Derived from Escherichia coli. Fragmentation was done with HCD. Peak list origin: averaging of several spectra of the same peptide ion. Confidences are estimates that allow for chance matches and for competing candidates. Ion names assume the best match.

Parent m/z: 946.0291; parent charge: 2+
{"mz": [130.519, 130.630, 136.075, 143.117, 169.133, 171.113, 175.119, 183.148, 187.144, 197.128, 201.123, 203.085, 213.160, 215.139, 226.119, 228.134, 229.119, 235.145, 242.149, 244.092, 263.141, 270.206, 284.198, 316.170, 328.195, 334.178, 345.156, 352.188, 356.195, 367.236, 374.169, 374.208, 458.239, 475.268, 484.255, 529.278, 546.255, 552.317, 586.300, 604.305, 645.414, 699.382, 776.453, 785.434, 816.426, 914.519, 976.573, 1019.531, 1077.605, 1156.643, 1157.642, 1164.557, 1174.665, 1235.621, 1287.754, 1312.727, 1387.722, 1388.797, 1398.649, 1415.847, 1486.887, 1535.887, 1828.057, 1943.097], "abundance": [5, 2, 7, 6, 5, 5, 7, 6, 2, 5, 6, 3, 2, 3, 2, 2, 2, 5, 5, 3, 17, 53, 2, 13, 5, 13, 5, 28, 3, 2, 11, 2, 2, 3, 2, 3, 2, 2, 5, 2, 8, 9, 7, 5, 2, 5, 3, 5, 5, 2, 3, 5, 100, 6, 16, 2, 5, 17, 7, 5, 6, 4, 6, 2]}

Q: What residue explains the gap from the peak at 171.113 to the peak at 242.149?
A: Gap of 71.036 observed, consistent with residue mass 71.037 for alanine (A).

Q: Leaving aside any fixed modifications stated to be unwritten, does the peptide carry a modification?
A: No modification to report.

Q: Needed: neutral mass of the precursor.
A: 1890.044 Da = 2 × (m/z − 1.00728).

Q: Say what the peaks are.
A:
mz,ion
143.117,a2
171.113,b2
175.119,y1
187.144,int. TL-CO
197.128,int. TL-H2O
201.123,int. TV
215.139,int. TL
242.149,b3
328.195,a5
356.195,b5
586.300,b7-H2O
604.305,b7
645.414,y5
699.382,b8-H2O
776.453,y6
976.573,y8
1077.605,y9
1156.643,y10-H2O
1157.642,y10-NH3
1174.665,y10
1287.754,y11
1388.797,y12
1535.887,y13

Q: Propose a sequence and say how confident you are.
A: {"GLAGGFTLPTTVMPFILR": 0.99}

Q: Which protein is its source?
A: Probable acrylyl-CoA reductase AcuI (acuI, P26646), residues 241 to 258.

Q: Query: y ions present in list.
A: y1, y5, y6, y8, y9, y10, y11, y12 and y13.